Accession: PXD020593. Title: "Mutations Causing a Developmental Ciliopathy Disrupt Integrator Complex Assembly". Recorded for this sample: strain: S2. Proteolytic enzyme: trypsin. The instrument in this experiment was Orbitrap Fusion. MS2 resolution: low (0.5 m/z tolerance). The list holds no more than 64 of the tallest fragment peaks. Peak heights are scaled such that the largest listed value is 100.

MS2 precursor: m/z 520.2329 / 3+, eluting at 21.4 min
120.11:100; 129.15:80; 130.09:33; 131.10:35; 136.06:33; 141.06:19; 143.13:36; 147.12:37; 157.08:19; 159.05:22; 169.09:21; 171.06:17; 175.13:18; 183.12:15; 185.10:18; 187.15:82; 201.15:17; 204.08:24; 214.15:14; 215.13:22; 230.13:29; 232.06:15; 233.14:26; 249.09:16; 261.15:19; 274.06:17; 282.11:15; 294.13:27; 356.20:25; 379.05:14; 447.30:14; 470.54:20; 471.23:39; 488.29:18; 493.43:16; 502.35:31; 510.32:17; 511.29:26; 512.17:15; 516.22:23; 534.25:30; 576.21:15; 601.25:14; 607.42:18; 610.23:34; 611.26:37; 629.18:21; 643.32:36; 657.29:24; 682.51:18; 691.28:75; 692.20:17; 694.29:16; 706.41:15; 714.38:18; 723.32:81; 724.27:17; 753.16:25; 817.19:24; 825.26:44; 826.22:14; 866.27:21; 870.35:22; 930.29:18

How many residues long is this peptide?
Residues: 12.

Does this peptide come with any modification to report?
Yes, it bears carbamidomethylation on C2, carbamidomethylation on C7 and oxidation on M11.

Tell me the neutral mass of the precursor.
M = (m/z − 1.00728) × 3 = 1557.677 Da.

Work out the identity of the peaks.
- 147.12: y1 +K
- 294.13: y2 +M(ox)
- 510.32: y4 +SE
- 657.29: y5 +F
- 817.19: y6 +C(cam)
- 930.29: y7 +L
- 534.25: y8 2+ +H
- 643.32: y10 2+ +AF
- 723.32: y11 2+ +C(cam)
- 274.06: b2 +IC(cam)
- 629.18: b5 +AFH
- 129.15: y1-H2O
- 611.26: b5-H2O
- 120.11: immonium F

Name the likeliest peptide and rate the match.
IC(cam)AFHLC(cam)FSEM(ox)K
Posterior probability: 99%
Alternative assignments: none found

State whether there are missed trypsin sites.
No, none.

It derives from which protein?
Hyrax (hyx, Q9VHI1, Drosophila melanogaster), residues 480 to 491.

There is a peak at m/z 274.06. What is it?
The signal at m/z 274.06 is annotated b2: the first 2 residues (IC), charge 1+.

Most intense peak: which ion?
Peak m/z 120.11 -> immonium F: the immonium ion of phenylalanine.